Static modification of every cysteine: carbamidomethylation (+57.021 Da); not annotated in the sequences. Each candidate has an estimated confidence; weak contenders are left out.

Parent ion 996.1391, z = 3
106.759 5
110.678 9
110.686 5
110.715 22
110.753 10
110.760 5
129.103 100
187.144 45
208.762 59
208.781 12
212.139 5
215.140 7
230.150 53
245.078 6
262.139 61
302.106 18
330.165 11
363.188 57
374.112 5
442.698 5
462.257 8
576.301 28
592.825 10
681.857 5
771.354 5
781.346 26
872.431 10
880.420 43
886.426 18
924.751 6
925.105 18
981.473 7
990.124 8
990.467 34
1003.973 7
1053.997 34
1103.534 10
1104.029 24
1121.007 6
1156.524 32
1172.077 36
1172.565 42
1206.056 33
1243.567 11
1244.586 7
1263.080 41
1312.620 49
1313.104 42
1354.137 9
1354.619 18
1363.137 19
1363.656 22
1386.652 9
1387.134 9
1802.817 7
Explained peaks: [(262.14, "y(2) +KD"), (363.19, "y(3) +T"), (462.26, "y(4) +V"), (576.30, "y(5) +N"), (592.83, "y(11)++"), (872.43, "y(16)++"), (1054.00, "y(19)++ +TFD"), (1103.53, "y(20)++ +V"), (1172.08, "y(21)++ +H"), (886.43, "y(24)+++ +EGQ"), (1386.65, "y(25)++ +D"), (215.14, "b(2) +TL"), (330.17, "b(3) +D"), (781.35, "b(7)"), (880.42, "b(8) +V"), (981.47, "b(9) +T"), (1243.57, "b(11) +FD"), (1121.01, "b(20)++"), (1156.52, "b(21)++ +A"), (1206.06, "b(22)++ +V"), (1263.08, "b(23)++ +N"), (1312.62, "b(24)++ +V"), (1363.14, "b(25)++ +T"), (1354.14, "b(25)-H2O++"), (1354.62, "b(25)-NH3++"), (187.14, "a(2)"), (990.12, "p-H2O+++"), (990.47, "p-NH3+++"), (212.14, "internal-TK-H2O"), (230.15, "internal-TK"), (245.08, "internal-DE"), (1104.03, "y(20)++ iso1")]
Rank 1: TLDEGQHVTFDVEESDRGPQAVNVTKD
Match confidence: 99%
Modifications: none
Share of listed intensity explained: 64%
Backbone bonds with an ion: 14 of 26
Protein match: Cold-shock protein (BSQ49_01360, A0A3S6QM11)
Protein positions: 40-66
Taxon: Liquorilactobacillus hordei
Stretches of unproven order: T1-L2, E4-Q6, F10-D11, V12-D16, R17-Q20, K26-D27

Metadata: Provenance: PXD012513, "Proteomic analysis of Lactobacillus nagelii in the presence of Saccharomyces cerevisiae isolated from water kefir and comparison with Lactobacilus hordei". Proteins were subjected to digestion with trypsin. Instrument: Q Exactive HF (fragmentation by HCD).